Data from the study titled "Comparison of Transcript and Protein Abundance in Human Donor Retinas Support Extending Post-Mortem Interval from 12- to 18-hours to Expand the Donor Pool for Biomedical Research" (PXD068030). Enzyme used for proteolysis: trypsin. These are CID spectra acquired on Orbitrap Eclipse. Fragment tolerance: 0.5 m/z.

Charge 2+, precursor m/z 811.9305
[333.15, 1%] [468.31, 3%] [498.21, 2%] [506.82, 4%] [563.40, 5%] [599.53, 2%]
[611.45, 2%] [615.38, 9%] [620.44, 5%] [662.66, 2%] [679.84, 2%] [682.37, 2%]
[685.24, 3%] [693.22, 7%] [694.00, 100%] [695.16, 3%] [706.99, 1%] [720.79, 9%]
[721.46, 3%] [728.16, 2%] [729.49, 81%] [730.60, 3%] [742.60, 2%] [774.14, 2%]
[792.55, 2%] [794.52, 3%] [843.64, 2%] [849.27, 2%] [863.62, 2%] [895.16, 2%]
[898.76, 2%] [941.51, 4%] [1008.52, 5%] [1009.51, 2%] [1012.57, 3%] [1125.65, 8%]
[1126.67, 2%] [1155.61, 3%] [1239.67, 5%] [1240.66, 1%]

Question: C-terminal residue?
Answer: F = phenylalanine.

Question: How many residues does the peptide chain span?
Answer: Its length is 11 residues.

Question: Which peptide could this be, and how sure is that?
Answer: (+304.21)-YFPTQALNFAF
Probability correct: 99%

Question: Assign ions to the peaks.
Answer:
468.31 → b1
498.21 → y4
615.38 → b2
941.51 → b5
1008.52 → y9
1009.51 → y9 M+1
1012.57 → b6
1125.65 → b7
1126.67 → b7 M+1
1155.61 → y10
1239.67 → b8
1240.66 → b8 M+1

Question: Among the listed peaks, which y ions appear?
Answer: y4, y9 and y10.

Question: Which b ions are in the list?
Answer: b1, b2, b5, b6, b7 and b8.